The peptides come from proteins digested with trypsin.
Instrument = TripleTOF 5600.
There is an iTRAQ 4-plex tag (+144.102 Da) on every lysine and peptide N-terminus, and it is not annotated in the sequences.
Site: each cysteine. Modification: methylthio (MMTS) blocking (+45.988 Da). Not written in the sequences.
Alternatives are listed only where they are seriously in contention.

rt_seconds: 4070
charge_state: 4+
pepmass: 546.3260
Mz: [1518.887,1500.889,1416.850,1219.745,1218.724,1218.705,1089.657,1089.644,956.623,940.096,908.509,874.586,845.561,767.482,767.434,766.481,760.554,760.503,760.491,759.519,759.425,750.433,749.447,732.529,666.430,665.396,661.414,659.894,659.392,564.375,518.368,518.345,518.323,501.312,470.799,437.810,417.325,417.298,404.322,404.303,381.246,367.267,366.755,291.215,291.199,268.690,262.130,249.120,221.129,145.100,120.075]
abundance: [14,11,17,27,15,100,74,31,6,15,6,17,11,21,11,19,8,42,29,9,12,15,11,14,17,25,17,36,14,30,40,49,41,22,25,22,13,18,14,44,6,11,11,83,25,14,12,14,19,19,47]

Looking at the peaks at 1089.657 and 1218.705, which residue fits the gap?
They sit 129.048 apart, and that matches glutamate (E) (residue mass 129.043).

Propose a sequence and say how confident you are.
KFPVITDEVVTFNIK
Reliability: confident
Other candidates: nothing close

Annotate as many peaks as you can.
291.22 y1
404.30 y2
518.35 y3
564.38 b2
760.49 b4
1089.66 b7
1218.71 b8
659.39 b9++
1416.85 b10
501.31 y3-NH3
749.45 y5-NH3
956.62 b6-H2O
1500.89 b11-NH3
750.43 b11-H2O++

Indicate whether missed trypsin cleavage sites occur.
Missed after K1; count 1.

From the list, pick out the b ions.
b2, b4, b7, b8, b9 and b10.